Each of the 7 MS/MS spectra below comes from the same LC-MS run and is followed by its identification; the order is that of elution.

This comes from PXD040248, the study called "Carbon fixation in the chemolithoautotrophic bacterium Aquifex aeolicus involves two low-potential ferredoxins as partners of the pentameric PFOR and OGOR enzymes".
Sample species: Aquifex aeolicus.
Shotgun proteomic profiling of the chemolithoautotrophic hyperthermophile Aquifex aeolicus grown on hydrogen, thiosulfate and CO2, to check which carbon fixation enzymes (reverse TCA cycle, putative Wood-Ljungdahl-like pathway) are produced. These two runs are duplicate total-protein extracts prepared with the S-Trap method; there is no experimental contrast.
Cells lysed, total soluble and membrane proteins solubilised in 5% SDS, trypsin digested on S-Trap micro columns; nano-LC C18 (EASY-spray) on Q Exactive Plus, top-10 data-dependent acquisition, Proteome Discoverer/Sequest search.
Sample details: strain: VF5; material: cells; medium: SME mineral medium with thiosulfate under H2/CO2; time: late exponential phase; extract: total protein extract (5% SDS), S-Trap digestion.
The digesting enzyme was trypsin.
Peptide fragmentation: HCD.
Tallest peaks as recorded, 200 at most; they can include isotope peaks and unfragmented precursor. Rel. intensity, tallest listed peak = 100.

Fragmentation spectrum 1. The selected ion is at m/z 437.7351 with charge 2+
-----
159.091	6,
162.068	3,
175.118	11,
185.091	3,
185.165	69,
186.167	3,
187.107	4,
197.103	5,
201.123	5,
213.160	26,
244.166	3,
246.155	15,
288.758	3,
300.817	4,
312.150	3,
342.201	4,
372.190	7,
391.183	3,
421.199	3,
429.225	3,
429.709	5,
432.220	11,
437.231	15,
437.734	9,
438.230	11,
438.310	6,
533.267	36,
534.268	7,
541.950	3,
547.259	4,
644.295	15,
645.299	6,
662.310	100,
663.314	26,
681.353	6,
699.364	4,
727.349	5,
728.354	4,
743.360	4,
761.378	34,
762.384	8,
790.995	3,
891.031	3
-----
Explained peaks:
  175.118 y1
  246.155 y2
  432.220 y4
  533.267 y5
  662.310 y6
  761.378 y7
  213.160 b2
  342.201 b3
  644.295 y6-H2O
  372.190 y7-H2O²⁺
  185.165 a2
  429.225 prec-NH3²⁺
  437.734 prec²⁺
  186.167 a2 iso1
  534.268 y5 iso1
  645.299 y6-H2O iso1
  663.314 y6 iso1
  762.384 y7 iso1
Interpretation: IVETGEAR 99%
Mass error: +0.1 ppm

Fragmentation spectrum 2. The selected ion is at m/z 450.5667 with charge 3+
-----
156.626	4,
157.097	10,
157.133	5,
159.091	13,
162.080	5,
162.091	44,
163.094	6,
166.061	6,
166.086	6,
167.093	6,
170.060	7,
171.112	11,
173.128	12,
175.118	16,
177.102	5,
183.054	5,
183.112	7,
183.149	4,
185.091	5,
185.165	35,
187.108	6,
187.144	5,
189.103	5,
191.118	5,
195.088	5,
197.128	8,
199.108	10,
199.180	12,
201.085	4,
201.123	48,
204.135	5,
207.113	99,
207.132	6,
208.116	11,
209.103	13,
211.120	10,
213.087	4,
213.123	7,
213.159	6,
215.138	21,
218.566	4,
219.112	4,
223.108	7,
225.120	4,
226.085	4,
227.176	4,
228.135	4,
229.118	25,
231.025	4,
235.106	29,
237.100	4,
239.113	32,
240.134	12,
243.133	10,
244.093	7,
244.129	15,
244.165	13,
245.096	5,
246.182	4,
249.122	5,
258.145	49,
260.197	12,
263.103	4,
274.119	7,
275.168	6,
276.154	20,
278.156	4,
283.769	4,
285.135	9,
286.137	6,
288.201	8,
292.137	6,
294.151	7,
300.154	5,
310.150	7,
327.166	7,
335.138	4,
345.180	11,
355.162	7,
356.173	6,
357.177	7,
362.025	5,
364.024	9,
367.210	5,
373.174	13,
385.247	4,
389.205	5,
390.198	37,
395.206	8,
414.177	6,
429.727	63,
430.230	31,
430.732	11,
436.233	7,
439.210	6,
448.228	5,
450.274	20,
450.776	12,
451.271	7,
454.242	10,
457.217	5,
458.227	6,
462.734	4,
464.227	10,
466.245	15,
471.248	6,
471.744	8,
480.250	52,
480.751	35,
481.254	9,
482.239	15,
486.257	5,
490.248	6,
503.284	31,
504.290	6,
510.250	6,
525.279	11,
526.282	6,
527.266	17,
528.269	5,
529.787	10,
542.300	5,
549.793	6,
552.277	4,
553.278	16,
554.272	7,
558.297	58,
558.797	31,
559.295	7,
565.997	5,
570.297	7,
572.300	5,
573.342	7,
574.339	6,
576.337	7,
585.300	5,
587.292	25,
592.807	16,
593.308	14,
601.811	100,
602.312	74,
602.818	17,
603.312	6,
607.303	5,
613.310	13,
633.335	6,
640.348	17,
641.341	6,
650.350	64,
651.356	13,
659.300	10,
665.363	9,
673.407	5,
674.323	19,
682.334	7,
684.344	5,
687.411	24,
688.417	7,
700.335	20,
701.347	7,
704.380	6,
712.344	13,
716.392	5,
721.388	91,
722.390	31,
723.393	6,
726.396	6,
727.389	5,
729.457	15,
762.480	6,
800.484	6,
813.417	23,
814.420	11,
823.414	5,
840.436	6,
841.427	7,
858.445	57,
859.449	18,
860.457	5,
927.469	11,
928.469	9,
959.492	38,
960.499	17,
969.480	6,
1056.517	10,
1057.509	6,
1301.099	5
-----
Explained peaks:
  276.154 y2
  390.198 y3
  503.284 y4
  650.350 y5
  721.388 y6
  858.445 y7
  429.727 y7²⁺
  959.492 y8
  480.250 y8²⁺
  529.787 y9²⁺
  558.297 y10²⁺
  601.811 y11²⁺
  235.106 b2
  700.335 b7
  258.145 y2-H2O
  373.174 y3-NH3
  486.257 y4-NH3
  840.436 y7-H2O
  841.427 y7-NH3
  471.248 y8-H2O²⁺
  592.807 y11-H2O²⁺
  274.119 b3-H2O
  682.334 b7-H2O
  471.744 b9-H2O²⁺
  1056.517 b10-H2O
  207.113 a2
  157.097 internal GV
  173.128 internal VT-CO
  183.112 internal VT-H2O
  191.118 internal AF-CO
  201.123 internal VT
  209.103 internal HA
  211.120 internal TH-CO
  219.112 internal AF
  228.135 internal LN
  239.113 internal TH
  244.093 internal NE
  244.129 internal SGV
  292.137 internal THA-H2O
  310.150 internal THA
  345.180 internal SGVT
  356.173 internal HAF
  357.177 internal LNE
  395.206 internal GVTH
  457.217 internal THAF
  208.116 a2 iso1
  430.230 y7²⁺ iso1
  430.732 y7²⁺ iso2
  480.751 y8²⁺ iso1
  481.254 y8²⁺ iso2
  504.290 y4 iso1
  558.797 y10²⁺ iso1
  559.295 y10²⁺ iso2
  593.308 y11-H2O²⁺ iso1
  602.312 y11²⁺ iso1
  602.818 y11²⁺ iso2
  651.356 y5 iso1
  722.390 y6 iso1
  723.393 y6 iso2
  859.449 y7 iso1
  860.457 y7 iso2
  960.499 y8 iso1
Interpretation: FSGVTHAFLNEK 99%
Mass error: +0.5 ppm

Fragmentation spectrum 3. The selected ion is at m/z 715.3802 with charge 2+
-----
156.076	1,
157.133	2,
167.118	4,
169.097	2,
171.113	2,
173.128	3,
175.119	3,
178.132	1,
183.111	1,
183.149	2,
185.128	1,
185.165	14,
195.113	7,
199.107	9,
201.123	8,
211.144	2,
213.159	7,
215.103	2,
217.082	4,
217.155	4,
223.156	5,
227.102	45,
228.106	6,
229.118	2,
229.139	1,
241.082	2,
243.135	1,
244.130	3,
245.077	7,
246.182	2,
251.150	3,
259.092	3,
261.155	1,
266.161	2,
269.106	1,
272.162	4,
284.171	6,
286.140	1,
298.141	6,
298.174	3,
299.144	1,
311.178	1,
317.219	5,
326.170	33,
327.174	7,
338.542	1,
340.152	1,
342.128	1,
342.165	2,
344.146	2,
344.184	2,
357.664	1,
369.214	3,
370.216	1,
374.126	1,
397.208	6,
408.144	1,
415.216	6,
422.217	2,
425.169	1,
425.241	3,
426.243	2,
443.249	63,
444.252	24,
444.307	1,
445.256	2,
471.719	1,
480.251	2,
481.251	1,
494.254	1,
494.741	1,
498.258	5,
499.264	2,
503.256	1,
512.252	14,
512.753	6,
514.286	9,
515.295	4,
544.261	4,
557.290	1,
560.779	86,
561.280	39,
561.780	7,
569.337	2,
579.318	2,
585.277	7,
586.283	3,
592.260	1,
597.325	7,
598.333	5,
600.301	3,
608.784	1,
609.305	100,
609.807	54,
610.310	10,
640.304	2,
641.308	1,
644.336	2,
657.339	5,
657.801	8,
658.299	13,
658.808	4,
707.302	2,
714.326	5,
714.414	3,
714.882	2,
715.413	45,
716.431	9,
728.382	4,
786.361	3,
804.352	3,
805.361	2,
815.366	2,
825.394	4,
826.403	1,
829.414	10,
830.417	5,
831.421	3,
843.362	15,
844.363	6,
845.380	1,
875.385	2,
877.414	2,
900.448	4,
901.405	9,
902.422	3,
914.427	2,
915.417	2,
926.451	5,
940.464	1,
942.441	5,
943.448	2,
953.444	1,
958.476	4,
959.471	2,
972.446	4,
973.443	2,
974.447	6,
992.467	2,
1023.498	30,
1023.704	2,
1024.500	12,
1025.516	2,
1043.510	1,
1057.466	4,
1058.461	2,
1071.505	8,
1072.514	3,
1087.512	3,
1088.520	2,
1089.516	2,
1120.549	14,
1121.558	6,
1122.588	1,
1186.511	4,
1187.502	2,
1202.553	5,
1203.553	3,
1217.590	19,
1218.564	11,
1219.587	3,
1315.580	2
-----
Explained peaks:
  246.182 y2
  317.219 y3
  825.394 y7
  926.451 y8
  1023.498 y9
  512.252 y9²⁺
  1120.549 y10
  560.779 y10²⁺
  1217.590 y11
  609.305 y11²⁺
  213.159 b2
  415.216 y4-NH3
  544.261 y5-NH3
  600.301 y11-H2O²⁺
  185.165 a2
  167.118 internal PP-CO
  171.113 internal AV
  195.113 internal PP
  199.107 internal PT
  217.082 internal ED-CO
  245.077 internal ED
  286.140 internal DAV
  397.208 internal PPTT
  592.260 internal PTTYE
  512.753 y9²⁺ iso1
  561.280 y10²⁺ iso1
  561.780 y10²⁺ iso2
  609.807 y11²⁺ iso1
  610.310 y11²⁺ iso2
  826.403 y7 iso1
  1024.500 y9 iso1
  1121.558 y10 iso1
Interpretation: IVPPPTTYEDAVK 99%
Mass error: -2.9 ppm

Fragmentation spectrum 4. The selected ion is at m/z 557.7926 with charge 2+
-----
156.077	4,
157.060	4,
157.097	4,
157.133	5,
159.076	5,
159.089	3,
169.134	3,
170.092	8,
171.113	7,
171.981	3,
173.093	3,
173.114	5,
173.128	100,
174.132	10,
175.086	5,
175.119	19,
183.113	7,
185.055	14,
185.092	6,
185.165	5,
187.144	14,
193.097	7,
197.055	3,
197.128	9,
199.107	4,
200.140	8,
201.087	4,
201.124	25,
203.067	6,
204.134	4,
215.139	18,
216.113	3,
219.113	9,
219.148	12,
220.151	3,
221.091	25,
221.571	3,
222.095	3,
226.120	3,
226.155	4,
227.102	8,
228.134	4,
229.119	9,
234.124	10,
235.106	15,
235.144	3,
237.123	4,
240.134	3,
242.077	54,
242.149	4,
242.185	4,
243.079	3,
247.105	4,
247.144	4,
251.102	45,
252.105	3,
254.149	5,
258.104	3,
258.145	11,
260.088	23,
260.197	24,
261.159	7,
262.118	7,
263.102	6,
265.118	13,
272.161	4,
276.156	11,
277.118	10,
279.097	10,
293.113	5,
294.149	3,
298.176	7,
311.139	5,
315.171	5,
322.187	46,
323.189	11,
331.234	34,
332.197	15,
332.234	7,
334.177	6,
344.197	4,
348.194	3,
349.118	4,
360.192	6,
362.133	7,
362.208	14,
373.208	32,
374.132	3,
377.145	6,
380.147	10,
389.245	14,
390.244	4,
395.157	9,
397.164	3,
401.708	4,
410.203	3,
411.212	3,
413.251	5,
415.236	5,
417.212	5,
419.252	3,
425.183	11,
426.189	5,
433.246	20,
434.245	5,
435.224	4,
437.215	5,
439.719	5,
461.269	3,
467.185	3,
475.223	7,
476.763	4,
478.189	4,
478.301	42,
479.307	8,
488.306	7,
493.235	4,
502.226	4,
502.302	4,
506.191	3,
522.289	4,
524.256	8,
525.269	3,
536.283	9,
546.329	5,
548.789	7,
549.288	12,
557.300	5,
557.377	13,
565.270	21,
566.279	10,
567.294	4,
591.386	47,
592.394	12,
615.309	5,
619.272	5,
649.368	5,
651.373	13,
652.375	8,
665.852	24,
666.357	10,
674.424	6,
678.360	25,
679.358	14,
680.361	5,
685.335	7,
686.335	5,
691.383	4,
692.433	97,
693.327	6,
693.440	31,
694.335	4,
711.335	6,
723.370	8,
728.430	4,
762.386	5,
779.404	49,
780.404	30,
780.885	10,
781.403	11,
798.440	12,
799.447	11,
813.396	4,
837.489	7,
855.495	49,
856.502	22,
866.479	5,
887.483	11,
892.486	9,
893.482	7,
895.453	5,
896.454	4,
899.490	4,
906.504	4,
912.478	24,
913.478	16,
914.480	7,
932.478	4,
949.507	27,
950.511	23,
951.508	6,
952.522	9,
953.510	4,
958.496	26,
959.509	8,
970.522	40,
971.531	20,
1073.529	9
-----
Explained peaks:
  175.119 y1
  322.187 y2
  437.215 y3
  565.270 y4
  678.360 y5
  779.404 y6
  892.486 y7
  949.507 y8
  221.091 b2
  334.177 b3
  435.224 b4
  762.386 y6-NH3
  932.478 y8-NH3
  417.212 b4-H2O
  193.097 a2
  222.095 b2 iso1
  323.189 y2 iso1
  679.358 y5 iso1
  680.361 y5 iso2
  780.404 y6 iso1
  781.403 y6 iso2
  893.482 y7 iso1
  950.511 y8 iso1
  951.508 y8 iso2
Interpretation: YGLTLQDFR isolated at M+2 99%

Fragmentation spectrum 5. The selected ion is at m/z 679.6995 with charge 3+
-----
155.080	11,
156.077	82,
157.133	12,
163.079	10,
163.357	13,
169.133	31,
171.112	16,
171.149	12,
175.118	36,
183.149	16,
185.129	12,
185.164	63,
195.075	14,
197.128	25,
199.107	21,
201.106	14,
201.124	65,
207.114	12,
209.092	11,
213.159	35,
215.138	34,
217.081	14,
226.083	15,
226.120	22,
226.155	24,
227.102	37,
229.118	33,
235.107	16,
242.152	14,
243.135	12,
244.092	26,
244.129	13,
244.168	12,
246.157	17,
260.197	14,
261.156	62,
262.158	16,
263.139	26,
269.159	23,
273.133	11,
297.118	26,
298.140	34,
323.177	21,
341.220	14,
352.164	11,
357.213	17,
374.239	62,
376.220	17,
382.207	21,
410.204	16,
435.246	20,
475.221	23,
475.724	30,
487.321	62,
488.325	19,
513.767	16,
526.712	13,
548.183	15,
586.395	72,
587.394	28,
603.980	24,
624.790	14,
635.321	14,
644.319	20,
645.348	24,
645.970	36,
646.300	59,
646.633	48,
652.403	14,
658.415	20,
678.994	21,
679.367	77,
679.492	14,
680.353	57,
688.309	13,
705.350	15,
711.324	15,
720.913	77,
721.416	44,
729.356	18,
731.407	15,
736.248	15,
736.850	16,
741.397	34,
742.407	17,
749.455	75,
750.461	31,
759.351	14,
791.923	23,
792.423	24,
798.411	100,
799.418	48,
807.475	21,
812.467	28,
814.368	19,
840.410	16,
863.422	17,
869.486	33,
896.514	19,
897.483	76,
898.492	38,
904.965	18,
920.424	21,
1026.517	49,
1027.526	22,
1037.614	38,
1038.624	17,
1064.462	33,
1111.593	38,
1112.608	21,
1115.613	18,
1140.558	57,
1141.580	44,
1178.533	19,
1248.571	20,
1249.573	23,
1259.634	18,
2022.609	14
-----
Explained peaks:
  261.156 y2
  374.239 y3
  487.321 y4
  244.168 y4²⁺
  586.395 y5
  749.455 y6
  896.514 y7
  213.159 b2
  242.152 b4²⁺
  741.397 b6
  798.411 b7
  897.483 b8
  1026.517 b9
  513.767 b9²⁺
  1140.558 b10
  644.319 b11²⁺
  244.129 y2-NH3
  357.213 y3-NH3
  635.321 b11-H2O²⁺
  185.164 a2
  869.486 a8
  679.367 prec³⁺
  341.220 internal IIN
  376.220 internal YVI
  410.204 internal FYV
  262.158 y2 iso1
  488.325 y4 iso1
  587.394 y5 iso1
  742.407 b6 iso1
  750.461 y6 iso1
  799.418 b7 iso1
  898.492 b8 iso1
  1027.526 b9 iso1
Interpretation: VINREEGVENFYVIINK isolated at M+1 99%

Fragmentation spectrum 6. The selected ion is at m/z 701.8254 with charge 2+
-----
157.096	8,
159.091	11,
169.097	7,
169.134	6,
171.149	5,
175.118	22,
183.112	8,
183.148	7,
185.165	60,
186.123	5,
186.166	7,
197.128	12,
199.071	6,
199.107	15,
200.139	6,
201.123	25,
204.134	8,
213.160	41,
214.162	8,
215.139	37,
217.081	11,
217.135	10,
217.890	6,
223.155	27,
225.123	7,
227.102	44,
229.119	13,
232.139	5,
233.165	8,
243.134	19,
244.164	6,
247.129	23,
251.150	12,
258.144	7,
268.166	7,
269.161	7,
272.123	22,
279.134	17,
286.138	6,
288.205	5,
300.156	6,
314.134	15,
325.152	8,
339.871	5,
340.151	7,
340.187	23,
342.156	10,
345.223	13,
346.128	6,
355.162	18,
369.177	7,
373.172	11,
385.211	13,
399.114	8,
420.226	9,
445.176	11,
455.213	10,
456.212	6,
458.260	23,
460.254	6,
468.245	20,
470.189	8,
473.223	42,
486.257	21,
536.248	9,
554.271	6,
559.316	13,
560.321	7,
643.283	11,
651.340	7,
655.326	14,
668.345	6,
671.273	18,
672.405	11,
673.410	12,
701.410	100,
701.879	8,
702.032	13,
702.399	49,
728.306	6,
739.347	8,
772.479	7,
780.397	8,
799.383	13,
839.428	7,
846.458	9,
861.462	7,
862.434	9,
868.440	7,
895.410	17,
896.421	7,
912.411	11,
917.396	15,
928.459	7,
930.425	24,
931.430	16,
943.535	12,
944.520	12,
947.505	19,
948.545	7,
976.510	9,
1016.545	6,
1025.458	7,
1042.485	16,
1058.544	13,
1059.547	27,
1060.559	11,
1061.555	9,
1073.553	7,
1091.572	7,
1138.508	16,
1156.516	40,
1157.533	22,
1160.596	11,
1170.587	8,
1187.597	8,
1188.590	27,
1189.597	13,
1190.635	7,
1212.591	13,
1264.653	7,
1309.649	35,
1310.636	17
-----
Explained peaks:
  247.129 y2
  473.223 y4
  917.396 y8
  157.096 b1
  272.123 b2
  385.211 b3
  486.257 b4
  799.383 b7
  930.425 b8
  1156.516 b10
  229.119 y2-H2O
  455.213 y4-H2O
  468.245 b4-H2O
  912.411 b8-H2O
  1138.508 b10-H2O
  458.260 a4
  300.156 internal TPT
  314.134 internal PTD
  340.187 internal PEL
  445.176 internal PTDM
  671.273 internal PTDMPE
  931.430 b8 iso1
Interpretation: (+27.99)-KDITPTDMPELD 85%
Mass error: +2.1 ppm

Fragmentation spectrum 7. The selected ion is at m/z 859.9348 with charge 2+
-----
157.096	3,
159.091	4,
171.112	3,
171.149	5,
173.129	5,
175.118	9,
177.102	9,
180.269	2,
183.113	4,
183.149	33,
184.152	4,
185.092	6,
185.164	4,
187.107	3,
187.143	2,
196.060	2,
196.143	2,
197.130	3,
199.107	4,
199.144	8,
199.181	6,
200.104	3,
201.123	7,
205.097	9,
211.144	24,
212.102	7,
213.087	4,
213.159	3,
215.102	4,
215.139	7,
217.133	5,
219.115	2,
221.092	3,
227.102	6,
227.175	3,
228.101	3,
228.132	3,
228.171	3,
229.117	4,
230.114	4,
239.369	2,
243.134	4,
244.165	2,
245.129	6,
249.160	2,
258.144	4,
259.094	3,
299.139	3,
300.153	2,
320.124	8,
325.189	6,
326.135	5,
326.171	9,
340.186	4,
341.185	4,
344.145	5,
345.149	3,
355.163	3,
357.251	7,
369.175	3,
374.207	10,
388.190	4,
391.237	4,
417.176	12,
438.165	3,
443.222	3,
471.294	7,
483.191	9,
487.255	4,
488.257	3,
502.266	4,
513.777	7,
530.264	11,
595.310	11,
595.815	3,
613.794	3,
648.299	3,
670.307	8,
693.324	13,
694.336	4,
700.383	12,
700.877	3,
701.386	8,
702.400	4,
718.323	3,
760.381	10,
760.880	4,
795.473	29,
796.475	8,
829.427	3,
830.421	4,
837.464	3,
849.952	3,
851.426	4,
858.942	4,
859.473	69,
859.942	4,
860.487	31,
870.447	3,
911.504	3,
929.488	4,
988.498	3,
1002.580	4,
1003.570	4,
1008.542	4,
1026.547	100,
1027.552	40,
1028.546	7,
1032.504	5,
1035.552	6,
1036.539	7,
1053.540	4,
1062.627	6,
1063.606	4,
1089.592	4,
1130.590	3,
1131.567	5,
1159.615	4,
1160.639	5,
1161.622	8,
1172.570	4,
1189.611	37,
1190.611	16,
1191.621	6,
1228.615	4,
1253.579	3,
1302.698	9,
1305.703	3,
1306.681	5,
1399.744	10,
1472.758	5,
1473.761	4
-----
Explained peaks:
  357.251 y3
  471.294 y4
  929.488 y8
  1026.547 y9
  513.777 y9²⁺
  1189.611 y10
  595.310 y10²⁺
  1302.698 y11
  1399.744 y12
  700.383 y12²⁺
  205.097 b2
  320.124 b3
  417.176 b4
  530.264 b5
  693.324 b6
  1008.542 y9-H2O
  1172.570 y10-NH3
  177.102 a2
  502.266 a5
  851.426 prec-NH3²⁺
  859.942 prec²⁺
  325.189 internal NPL
  326.171 internal DPI
  374.207 internal PIY
  670.307 internal PEVTEN
  595.815 y10²⁺ iso1
  1027.552 y9 iso1
  1028.546 y9 iso2
  1190.611 y10 iso1
  1191.621 y10 iso2
Interpretation: GFDPIYPEVTENPLK 99%
Mass error: -0.7 ppm